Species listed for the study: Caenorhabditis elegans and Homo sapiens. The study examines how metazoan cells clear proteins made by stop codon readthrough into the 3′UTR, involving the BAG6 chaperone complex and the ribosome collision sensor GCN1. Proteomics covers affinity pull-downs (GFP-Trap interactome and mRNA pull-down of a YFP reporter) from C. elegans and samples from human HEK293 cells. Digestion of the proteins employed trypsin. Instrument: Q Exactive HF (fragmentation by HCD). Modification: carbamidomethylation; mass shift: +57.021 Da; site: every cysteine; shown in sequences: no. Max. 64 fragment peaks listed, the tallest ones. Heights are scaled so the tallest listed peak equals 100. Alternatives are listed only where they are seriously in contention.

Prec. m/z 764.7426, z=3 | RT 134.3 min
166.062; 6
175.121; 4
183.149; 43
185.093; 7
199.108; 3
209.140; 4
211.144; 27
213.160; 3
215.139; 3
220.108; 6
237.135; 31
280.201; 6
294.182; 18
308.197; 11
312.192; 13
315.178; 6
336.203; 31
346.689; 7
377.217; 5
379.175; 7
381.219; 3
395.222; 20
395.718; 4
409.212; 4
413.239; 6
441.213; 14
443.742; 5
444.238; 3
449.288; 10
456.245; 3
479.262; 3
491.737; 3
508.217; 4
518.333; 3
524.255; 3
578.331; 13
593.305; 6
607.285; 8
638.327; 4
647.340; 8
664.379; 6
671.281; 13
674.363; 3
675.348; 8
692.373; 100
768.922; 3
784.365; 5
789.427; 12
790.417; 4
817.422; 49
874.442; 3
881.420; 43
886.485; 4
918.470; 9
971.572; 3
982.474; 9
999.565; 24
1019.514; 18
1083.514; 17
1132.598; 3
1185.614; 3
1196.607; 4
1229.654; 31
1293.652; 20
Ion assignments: y1 175.121, y3 379.175, y4 508.217, y5 671.281, y6 784.365, y7 881.420, y7^2 441.213, y8 982.474, y8^2 491.737, y9 1083.514, y10 1196.607, y11 1293.652, b2 237.135, b3 336.203, b4 449.288, b5 578.331, b6 692.373, b6^2 346.689, b7 789.427, b7^2 395.222, b8 886.485, b8^2 443.742, b9 999.565, y3-CH4SO 315.178, y5-CH4SO 607.285, y7-CH4SO 817.422, y7-CH4SO^2 409.212, y8-CH4SO 918.470, y9-CH4SO 1019.514, y10-CH4SO 1132.598, y11-CH4SO 1229.654, y11-H2O^2 638.327, b6-H2O 674.363, b6-NH3 675.348, a2 209.140, a6 664.379, a9 971.572, internal PI-CO 183.149, internal TP 199.108, internal PI 211.144, internal VI 213.160, internal LT 215.139, internal PLT-H2O 294.182, internal PPI 308.197, internal PLT 312.192, internal PLTT 413.239, internal VIEN 456.245, internal HVIE 479.262, internal PPIPL 518.333
Top hit: VHVIENPPIPLTTPIYEGM(ox)R
Confidence: 99%
Mods: oxidation on M19; Explained intensity: 91%; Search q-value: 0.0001; Protein: Galectin (lec-11, Q94215); Species: Caenorhabditis elegans; Precursor neutral mass: 2291.206 Da